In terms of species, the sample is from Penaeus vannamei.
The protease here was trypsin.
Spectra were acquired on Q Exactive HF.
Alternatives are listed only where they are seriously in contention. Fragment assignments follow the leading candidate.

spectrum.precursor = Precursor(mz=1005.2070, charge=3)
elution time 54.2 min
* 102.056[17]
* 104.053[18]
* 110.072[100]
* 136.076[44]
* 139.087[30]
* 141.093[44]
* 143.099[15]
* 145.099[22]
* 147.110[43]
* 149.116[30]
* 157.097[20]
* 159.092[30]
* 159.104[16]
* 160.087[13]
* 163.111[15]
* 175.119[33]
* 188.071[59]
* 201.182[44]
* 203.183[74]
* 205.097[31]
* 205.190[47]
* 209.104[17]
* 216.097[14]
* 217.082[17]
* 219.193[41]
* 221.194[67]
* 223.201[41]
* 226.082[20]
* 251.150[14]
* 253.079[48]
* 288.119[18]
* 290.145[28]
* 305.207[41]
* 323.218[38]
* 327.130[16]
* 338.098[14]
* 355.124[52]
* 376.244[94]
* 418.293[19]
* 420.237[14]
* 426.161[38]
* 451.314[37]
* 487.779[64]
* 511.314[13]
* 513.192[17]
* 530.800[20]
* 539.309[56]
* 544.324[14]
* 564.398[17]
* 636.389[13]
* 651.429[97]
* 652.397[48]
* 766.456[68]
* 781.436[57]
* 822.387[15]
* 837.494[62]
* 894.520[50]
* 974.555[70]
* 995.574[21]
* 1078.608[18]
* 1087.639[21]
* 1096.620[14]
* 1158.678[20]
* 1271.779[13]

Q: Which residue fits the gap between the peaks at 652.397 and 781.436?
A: The observed gap, 129.039, agrees with the residue mass of glutamate (E), 129.043.

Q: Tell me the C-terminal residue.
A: Residue: leucine or isoleucine (L/I).

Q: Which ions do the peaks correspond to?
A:
564.398,y2
651.429,y3
766.456,y4
837.494,y5
974.555,y6
487.779,y6²⁺
1087.639,y7
544.324,y7²⁺
1158.678,y8
1271.779,y9
636.389,y9²⁺
376.244,b1
539.309,b2
652.397,b3
781.436,b4
894.520,b5
995.574,b6
1096.620,b7
1078.608,b7-H2O
511.314,a2
157.097,internal-GV
209.104,internal-HA
251.150,internal-IH
102.056,immonium E
104.053,immonium M
110.072,immonium H
136.076,immonium Y

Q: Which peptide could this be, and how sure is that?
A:
1. [+304.2054]-AYIEITTMEDDGVLAIHAN[+0.9840]SK[+304.2054]L 99%

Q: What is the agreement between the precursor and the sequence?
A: Error +1.7 ppm vs. calculated m/z 1005.2052.

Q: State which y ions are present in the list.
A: y2, y3, y4, y5, y6, y7, y8 and y9.

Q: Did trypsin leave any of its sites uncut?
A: The peptide has 1, after K21.